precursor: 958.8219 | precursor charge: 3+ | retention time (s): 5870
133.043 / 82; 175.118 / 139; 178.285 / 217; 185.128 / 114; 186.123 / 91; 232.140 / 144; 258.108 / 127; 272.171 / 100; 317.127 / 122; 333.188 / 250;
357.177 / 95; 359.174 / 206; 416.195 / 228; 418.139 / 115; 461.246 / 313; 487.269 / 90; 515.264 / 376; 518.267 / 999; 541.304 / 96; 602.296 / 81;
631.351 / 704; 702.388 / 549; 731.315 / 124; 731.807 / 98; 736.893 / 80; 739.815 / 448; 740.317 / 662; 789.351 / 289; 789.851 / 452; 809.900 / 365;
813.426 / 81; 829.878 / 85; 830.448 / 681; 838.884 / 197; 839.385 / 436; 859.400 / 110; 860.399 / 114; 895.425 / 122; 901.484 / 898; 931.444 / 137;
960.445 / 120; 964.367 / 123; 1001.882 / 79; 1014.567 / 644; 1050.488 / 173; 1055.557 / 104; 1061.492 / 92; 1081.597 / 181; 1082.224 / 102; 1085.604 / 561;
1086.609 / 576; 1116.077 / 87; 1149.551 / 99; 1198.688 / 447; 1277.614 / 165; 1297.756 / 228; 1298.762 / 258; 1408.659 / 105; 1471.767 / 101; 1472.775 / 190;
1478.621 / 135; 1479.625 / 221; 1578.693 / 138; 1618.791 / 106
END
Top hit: VVC(cam)GVSEQTTC(cam)QEVVIALAQAIGQTGR
Chance of being right: 99%
Chemical formula: C119H204N36O42S2 | Calculated monoisotopic mass: 2873.4375 Da | Precursor mass error: +2.2 ppm | Explained intensity: 63% | Backbone bonds with an ion: 21 of 26 | Protein: Ras association domain-containing protein 7 (RASSF7, Q02833) | Organism: Homo sapiens
Peak assignments: y5 518.267, y9 901.484, y6 631.351, y8 830.448, y10 1014.567, y11 13C 1086.609, y11 1085.604, y7 702.388, y12 1198.688, b5 515.264, y4 461.246, y13 13C 1298.762, y3 333.188, y13 1297.756, b4 416.195, b13 13C 1479.625, b3 359.174, y2 232.140, y1 175.118, b13 1478.621, int. EQ 258.108, int. VC(cam)G 317.127, b9 960.445, int. C(cam)QE 418.139, int. IA 185.128, b8 13C 860.399, b8 859.400, int. QEV 357.177, b10 1061.492, a5 487.269, immonium C(cam) 133.043, b6 602.296, y8-NH3 813.426

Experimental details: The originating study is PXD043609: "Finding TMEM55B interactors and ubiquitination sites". Species of origin: Homo sapiens. Recorded for this sample: strain: U2OS; material: cells; genotype: overexpression of TMEM55B-GFP; extract: GFP immunoprecipitation, gel bands. Digestion protease: trypsin. Recorded with HCD fragmentation (instrument: Orbitrap Fusion Lumos).